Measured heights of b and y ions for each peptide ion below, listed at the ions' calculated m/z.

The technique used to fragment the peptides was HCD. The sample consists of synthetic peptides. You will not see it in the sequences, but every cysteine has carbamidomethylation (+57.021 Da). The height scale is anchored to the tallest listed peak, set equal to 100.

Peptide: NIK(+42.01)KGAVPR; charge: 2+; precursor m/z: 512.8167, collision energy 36
175.1190[10] "y1"
228.1343[19] "b2"
272.1717[22] "y2"
314.2005[5] "y6^2"
371.2401[5] "y3"
398.2398[20] "b3"
399.2532[52] "y7^2"
442.2773[10] "y4"
455.7953[17] "y8^2"
499.2987[100] "y5"
526.3348[6] "b4"
627.3937[95] "y6"
797.4992[85] "y7"

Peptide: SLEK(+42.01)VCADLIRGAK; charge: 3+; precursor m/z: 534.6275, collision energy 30
147.1128[6] "y1"
201.1234[21] "b2"
218.1499[9] "y2"
275.1714[2] "y3"
329.2239[3] "y6^2"
330.1660[2] "b3"
386.7374[2] "y7^2"
422.2560[4] "y8^2"
431.2725[4] "y4"
500.2715[4] "b4"
502.2713[33] "y9^2"
544.3566[4] "y5"
551.8055[42] "y10^2"
636.8583[46] "y11^2"
657.4406[7] "y6"
692.8663[15] "b12^2"
701.3796[100] "y12^2"
757.9216[3] "y13^2"
772.4676[7] "y7"
843.5047[11] "y8"
1003.5353[17] "y9"
1102.6038[10] "y10"

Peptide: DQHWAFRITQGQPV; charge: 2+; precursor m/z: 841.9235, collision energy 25
215.1390[77] "y2"
244.0928[1] "b2"
343.1976[2] "y3"
381.1517[20] "b3"
400.2191[2] "y4"
528.2776[4] "y5"
567.2310[9] "b4"
629.3253[2] "y6"
638.2681[7] "b5"
642.3176[7] "b10^2"
670.8284[7] "b11^2"
720.3807[19] "y12^2"
734.8577[100] "b12^2"
742.4094[2] "y7"
783.3840[4] "b13^2"
784.4100[5] "y13^2"
785.3365[3] "b6"
898.5105[4] "y8"
941.4377[4] "b7"
1045.5789[6] "y9"
1054.5217[5] "b8"
1116.6160[14] "y10"
1155.5695[5] "b9"
1283.6279[5] "b10"
1302.6953[11] "y11"
1340.6494[4] "b11"
1468.7080[25] "b12"

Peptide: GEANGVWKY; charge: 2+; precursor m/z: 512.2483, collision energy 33
182.0812[38] "y1"
187.0713[100] "b2"
258.1085[15] "b3"
310.1761[64] "y2"
372.1514[3] "b4"
429.1729[3] "b5"
496.2554[53] "y3"
595.3239[7] "y4"
652.3453[25] "y5"
714.3206[3] "b7"
766.3882[22] "y6"
837.4254[41] "y7"

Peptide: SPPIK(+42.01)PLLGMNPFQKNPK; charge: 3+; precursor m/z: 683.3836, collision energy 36
147.1128[40] "y1"
185.0921[67] "b2"
244.1656[60] "y2"
282.1448[42] "b3"
358.2085[14] "y3"
395.2289[13] "b4"
429.7452[47] "y7^2"
486.3035[32] "y4"
565.3344[51] "b5"
742.4081[55] "y13^2"
761.4304[10] "y6"
827.4609[17] "y14^2"
858.4832[100] "y7"
932.5293[30] "y16^2"
945.5768[15] "b9"
972.5261[19] "y8"
1160.5881[58] "y10"